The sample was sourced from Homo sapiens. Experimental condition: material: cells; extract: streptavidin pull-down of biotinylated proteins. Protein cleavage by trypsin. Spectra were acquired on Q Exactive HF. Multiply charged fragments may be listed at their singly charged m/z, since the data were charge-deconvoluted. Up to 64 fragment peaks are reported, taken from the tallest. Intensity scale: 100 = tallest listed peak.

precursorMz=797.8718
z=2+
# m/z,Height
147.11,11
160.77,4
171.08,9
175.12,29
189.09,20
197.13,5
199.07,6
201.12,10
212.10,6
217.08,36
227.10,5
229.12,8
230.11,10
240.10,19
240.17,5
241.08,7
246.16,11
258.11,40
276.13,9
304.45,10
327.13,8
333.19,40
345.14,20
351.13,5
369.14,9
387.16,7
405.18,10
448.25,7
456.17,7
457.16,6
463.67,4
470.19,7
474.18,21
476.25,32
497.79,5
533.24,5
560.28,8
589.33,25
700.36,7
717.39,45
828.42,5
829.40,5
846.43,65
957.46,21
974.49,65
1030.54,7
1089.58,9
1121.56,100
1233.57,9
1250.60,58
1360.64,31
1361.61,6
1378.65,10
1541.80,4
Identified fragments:
* 1121.56 = y9
* 846.43 = y7
* 974.49 = y8
* 1250.60 = y10
* 717.39 = y6
* 258.11 = int EQ
* 333.19 = y3
* 217.08 = b2
* 476.25 = y4
* 1360.64 = y11-H2O
* 175.12 = y1
* 589.33 = y5
* 474.18 = b4
* 957.46 = y8-NH3
* 345.14 = b3
* 189.09 = a2
* 240.10 = int EQ-H2O
* 246.16 = y2
* 405.18 = int QEF
* 1378.65 = y11
* 230.11 = int EQ-CO
* 1233.57 = y10-NH3
* 276.13 = int FQ
* 327.13 = b3-H2O
* 700.36 = y6-NH3
* 387.16 = int QEF-H2O
* 456.17 = b4-H2O
* 457.16 = b4-NH3
* 199.07 = b2-H2O
* 829.40 = y7-NH3
* 828.42 = y7-H2O
Match: SEQEFQEQLE[+14.0157]SAR
Estimated probability: 90%
Modifications: methylation on E10
Error: +1.2 ppm
Bonds covered: 11 of 12
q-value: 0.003
Protein match: Methylcrotonoyl-CoA carboxylase subunit alpha, mitochondrial (MCCC1, Q96RQ3)